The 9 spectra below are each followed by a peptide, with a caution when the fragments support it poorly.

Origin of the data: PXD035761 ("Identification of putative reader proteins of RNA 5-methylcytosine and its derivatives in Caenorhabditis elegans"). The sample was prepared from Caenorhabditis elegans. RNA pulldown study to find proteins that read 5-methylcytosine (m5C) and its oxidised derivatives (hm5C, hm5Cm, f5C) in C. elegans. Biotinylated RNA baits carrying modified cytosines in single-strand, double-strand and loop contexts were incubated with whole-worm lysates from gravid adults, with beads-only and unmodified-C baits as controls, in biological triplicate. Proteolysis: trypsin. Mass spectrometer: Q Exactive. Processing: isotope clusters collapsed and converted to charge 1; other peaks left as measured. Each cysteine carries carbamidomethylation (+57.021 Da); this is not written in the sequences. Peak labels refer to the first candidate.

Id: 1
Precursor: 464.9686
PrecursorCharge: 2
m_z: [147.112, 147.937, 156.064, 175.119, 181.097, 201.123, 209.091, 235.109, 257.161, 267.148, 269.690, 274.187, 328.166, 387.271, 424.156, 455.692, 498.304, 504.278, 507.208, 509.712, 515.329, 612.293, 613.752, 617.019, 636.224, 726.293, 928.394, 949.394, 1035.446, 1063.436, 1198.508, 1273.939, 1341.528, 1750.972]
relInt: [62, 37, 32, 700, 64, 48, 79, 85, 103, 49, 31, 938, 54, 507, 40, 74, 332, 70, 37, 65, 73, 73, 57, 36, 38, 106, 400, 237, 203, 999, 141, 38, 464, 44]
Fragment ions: no ion series assigned
Peptide: unknown
Measured neutral mass: 927.923 Da

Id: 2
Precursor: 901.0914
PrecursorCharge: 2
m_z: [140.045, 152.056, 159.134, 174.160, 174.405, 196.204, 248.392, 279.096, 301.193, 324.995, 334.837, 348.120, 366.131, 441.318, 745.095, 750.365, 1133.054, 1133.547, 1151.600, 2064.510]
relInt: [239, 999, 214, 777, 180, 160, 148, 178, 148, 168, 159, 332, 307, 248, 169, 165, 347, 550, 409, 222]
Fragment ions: no ion series assigned
Peptide: not identified
Measured neutral mass: 1800.168 Da

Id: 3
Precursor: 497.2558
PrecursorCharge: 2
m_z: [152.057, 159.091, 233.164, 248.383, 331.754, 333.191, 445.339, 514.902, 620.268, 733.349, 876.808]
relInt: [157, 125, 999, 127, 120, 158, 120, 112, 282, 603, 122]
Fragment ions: 159.09 imm. W; 233.16 a2; 333.19 y2; 620.27 y5; 733.35 y6
Peptide: FILGDDWK
How sure: 0.85
Modifications: none | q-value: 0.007 | Source protein: Cytosolic purine 5'-nucleotidase (ntfc-1, Q95X21) | Measured neutral mass: 992.497 Da

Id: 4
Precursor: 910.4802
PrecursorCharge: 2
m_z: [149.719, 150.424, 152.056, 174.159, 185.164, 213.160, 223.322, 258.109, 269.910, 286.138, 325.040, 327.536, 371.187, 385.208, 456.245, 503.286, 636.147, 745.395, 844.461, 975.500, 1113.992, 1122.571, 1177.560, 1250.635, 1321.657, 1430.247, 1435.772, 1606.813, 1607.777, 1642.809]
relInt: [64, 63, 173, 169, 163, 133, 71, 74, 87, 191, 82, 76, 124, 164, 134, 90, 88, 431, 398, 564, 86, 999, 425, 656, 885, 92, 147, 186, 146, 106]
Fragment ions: no ion series assigned
Peptide: no confident match
Measured neutral mass: 1818.946 Da

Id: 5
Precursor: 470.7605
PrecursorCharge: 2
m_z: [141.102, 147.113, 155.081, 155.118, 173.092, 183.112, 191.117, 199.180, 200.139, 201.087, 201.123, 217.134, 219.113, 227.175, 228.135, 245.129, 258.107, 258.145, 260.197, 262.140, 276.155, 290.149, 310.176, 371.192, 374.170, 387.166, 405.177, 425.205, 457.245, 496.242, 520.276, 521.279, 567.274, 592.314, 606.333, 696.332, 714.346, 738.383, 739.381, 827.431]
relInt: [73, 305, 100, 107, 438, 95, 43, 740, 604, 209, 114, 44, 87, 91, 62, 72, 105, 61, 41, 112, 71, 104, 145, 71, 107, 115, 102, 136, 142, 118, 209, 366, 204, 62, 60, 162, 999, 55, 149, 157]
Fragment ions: 147.11 y1; 199.18 a2; 227.18 b2; 310.18 y2; 371.19 IEQ internal; 387.17 EQF-H2O internal; 405.18 EQF internal; 457.25 y3; 696.33 y5-H2O; 714.35 y5; 827.43 y6
Peptide: LIEQFYK
How sure: 0.80
Measured neutral mass: 939.506 Da

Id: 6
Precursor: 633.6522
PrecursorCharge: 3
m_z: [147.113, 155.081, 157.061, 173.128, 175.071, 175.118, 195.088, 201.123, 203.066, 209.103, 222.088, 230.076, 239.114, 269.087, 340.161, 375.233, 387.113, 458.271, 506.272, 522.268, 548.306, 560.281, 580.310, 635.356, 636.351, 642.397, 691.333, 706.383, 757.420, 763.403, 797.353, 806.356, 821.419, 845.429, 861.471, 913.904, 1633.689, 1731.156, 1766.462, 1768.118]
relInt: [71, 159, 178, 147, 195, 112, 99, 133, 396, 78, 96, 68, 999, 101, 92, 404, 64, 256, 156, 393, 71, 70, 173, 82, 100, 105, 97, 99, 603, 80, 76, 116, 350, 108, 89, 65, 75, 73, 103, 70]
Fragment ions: 147.11 y1; 175.07 a2; 203.07 b2; 387.11 b4-H2O; 548.31 y5; 861.47 y8
Peptide: SDSDLAQHALEALSVQSK
How sure: 0.60
Measured neutral mass: 1897.935 Da

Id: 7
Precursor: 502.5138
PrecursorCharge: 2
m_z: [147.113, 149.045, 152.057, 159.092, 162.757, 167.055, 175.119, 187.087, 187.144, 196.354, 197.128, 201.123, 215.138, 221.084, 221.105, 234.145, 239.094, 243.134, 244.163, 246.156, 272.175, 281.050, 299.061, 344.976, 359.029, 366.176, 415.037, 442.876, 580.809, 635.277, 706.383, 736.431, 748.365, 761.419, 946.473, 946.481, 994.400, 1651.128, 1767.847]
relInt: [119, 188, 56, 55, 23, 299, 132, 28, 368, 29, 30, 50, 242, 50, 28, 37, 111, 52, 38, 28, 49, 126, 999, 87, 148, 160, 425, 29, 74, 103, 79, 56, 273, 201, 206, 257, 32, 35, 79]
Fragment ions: no ion series assigned
Peptide: unassigned
Measured neutral mass: 1003.013 Da

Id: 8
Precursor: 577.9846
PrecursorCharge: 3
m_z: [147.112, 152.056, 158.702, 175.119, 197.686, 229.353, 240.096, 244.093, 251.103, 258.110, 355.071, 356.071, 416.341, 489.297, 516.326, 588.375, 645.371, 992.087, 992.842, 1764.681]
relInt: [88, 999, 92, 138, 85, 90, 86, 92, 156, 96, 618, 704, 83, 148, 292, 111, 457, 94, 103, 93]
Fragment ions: no ion series assigned
Peptide: unknown
Measured neutral mass: 1730.932 Da

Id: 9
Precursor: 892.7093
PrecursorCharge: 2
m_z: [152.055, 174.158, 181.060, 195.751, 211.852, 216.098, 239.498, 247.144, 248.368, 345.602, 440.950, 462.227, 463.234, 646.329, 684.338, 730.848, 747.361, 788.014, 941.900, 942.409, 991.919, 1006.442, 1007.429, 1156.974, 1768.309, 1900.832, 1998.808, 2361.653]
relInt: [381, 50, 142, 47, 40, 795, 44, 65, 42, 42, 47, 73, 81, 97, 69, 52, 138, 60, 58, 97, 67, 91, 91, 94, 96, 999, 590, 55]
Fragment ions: no ion series assigned
Peptide: unidentified
Measured neutral mass: 1783.404 Da